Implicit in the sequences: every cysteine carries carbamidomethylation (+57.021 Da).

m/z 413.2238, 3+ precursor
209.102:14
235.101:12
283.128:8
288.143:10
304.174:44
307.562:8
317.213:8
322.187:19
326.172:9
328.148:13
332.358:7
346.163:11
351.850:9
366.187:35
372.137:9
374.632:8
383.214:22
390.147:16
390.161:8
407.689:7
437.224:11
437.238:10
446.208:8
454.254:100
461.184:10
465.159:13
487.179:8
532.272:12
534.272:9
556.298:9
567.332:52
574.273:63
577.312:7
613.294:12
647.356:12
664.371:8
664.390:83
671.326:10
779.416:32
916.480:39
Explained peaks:
* 209.102 = int. AH
* 304.174 = b3-H2O
* 322.187 = b3
* 326.172 = int. DPL
* 346.163 = int. AHH
* 351.850 = y9+++
* 366.187 = y3-NH3
* 383.214 = y3
* 437.224 = y4-NH3
* 454.254 = y4
* 532.272 = b10++
* 567.332 = y5
* 574.273 = b5
* 647.356 = y6-NH3
* 664.390 = y6
* 671.326 = b6
* 779.416 = y7
* 916.480 = y8
First choice: LAHHDPLAHAR
Confidence in the match: confident, 99%
Modifications: none
Molecular formula: C54H84N20O14
Theoretical neutral mass: 1236.6476 Da
Precursor mass error: +1.6 ppm
Cleavages seen: 8 of 10
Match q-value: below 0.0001
Precursor neutral mass: 1236.650 Da

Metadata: The sample was prepared from Caulobacter vibrioides NA1000. Sample details: strain: NA1000; medium: PYE. Digestion of the proteins employed trypsin. Instrument: timsTOF Pro.